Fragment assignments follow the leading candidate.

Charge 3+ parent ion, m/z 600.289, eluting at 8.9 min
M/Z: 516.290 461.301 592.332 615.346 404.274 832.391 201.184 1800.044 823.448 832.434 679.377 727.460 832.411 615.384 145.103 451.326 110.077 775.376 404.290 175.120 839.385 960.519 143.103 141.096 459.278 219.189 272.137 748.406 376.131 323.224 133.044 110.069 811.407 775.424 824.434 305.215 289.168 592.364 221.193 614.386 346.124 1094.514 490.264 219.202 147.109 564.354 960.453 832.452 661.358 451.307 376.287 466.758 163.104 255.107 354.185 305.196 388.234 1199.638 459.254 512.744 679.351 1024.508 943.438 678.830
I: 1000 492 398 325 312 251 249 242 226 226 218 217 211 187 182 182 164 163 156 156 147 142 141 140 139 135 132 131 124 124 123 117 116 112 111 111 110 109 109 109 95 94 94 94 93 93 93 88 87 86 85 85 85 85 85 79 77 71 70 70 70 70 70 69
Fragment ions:
516.290: y5
461.301: b2
592.332: b3
615.346: y6
404.274: b1
679.377: b4
832.411: y8
775.376: y7
175.120: y1
272.137: y2-NH3
133.044: imm(C(cam))
564.354: a3
960.453: y9
661.358: b4-H2O
376.287: a1
388.234: y3
943.438: y9-NH3
ID: (+304.21)-VGMSC(+57.02)QGC(+57.02)VGAVNR, 99%
Modifications: an iTRAQ 8-plex tag on the N-terminus, carbamidomethylation on C5 and carbamidomethylation on C8
Formula: C64[13C]7H123N24[15N]O23S3
Theoretical neutral mass: 1797.8591 Da
Explained intensity: 40%
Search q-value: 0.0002
Neutral mass: 1797.845 Da
Order taken from the database: G10-A11, V12-N13

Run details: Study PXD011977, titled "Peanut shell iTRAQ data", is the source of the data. Sample origin: Arachis hypogaea. Sample conditions: run type: fraction series; material: shell; extract: high-pH reversed-phase peptide fraction; itraq channels: mixed treatment conditions. Protease for the digest: trypsin. The instrument in this experiment was TripleTOF 5600.